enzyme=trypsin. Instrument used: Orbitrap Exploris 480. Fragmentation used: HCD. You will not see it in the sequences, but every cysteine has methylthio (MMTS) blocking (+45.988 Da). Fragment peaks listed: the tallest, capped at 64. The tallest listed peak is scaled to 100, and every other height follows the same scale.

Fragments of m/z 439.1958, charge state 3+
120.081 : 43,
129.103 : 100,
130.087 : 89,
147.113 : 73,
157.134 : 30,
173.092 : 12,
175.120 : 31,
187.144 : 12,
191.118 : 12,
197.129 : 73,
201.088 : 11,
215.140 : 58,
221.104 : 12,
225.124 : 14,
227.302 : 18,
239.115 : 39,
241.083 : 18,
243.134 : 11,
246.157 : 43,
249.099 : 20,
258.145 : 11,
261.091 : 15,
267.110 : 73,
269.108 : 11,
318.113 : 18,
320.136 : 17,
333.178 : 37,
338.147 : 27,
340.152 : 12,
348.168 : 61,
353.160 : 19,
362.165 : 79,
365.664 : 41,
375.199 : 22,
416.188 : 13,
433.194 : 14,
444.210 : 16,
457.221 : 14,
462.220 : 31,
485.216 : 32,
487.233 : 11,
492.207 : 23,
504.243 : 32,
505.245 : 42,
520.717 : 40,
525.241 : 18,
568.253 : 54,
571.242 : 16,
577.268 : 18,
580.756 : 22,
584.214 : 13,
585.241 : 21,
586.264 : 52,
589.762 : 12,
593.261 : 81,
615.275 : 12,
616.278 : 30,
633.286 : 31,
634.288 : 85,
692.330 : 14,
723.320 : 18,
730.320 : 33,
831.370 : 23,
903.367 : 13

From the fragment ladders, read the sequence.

The precursor m/z of 439.1958 at charge 3+ translates to a neutral mass of 1314.566 Da.

y ions in order from the C-terminus, measured from water plus a proton (19.018):
y1 147.113: +128.095 = K
y(n) 333.178: +186.065 = maybe W, or A + D, or E + G; order not shown
y(n) 462.220: +129.042 = E
y(n) 593.261: +131.041 = M
y(n) 730.320: +137.059 = H
y(n) 831.370: +101.050 = T
Delta (MH+ - last y): 484.20 = a gap, not read here

The b-ion series, read from the N-terminus, with a start of 1.007 (one proton):
b2 267.110: +266.103 = maybe E + H; order not shown
b3 338.147: +71.037 = A
b4 485.216: +147.069 = F
b5 586.264: +101.048 = T
b6 723.320: +137.056 = H

Together the steps give [266.103 Da]AFTHME[186.065 Da]K, with each open stretch written as its mass.

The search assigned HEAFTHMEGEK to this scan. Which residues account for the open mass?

- HE: calculated 266.102, observed 266.103
- GE: calculated 186.064, observed 186.065
Total: 1314.566 Da calculated, 1314.566 Da from the precursor.

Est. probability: 99%
Interpreted peaks:
| m/z | ion |
|---|---|
| 129.10 | y1-H2O |
| 130.09 | y1-NH3 |
| 593.26 | y5 |
| 362.17 | b6(2+) |
| 147.11 | y1 |
| 267.11 | b2 |
| 568.25 | b5-H2O |
| 586.26 | b5 |
| 120.08 | Imm-F |
| 365.66 | y6(2+) |
| 520.72 | b9(2+) |
| 239.12 | a2 |
| 333.18 | y3 |
| 730.32 | y6 |
| 485.22 | b4 |
| 462.22 | y4 |
| 338.15 | b3 |
| 492.21 | b8(2+) |
| 831.37 | y7 |
| 580.76 | y10-H2O(2+) |
| 585.24 | b10(2+) |
| 249.10 | b2-H2O |
| 353.16 | b6-H2O(2+) |
| 723.32 | b6 |
| 318.11 | int. MEG |
| 525.24 | y9(2+) |
| 320.14 | b3-H2O |
| 444.21 | y4-H2O |
| 261.09 | int. ME |
| 457.22 | a4 |
| 433.19 | p-H2O(3+) |
| 416.19 | y7(2+) |
| 589.76 | y10(2+) |
| 173.09 | int. EA-CO |
| 258.15 | y2-H2O |
| 269.11 | int. HM |
| 201.09 | int. EA |